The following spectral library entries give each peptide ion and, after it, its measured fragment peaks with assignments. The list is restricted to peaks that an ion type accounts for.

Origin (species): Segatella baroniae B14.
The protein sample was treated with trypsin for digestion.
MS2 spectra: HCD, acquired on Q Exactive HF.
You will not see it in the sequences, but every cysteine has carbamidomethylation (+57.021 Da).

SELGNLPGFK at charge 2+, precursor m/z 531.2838
84.045  5% "immonium E-H2O"
84.081  10% "immonium K-NH3"
86.097  100% "immonium L/I"
87.056  8% "immonium N"
102.055  4% "immonium E"
120.081  6% "immonium F"
129.102  10% "y1-H2O+"
130.086  7% "y1-NH3+"
143.118  2% "int(LG-CO)"
147.113  14% "y1+"
155.081  4% "int(PG)"
171.112  3% "int(LG)"
189.087  56% "a2+"
200.139  4% "int(NL-CO)"
217.082  56% "b2+"
228.134  3% "int(NL)"
285.155  9% "int(LGN)"
294.180  5% "y2+"
302.147  5% "int(PGF)"
312.155  3% "b3-H2O+"
330.166  4% "b3+"
333.192  3% "y3-H2O+"
351.203  4% "y3+"
430.245  3% "y4-H2O+"
448.255  59% "y4+"
561.340  6% "y5+"
675.381  5% "y6+"
715.374  3% "y7-NH3+"
732.403  32% "y7+"
845.487  23% "y8+"
Conf.: high, 99%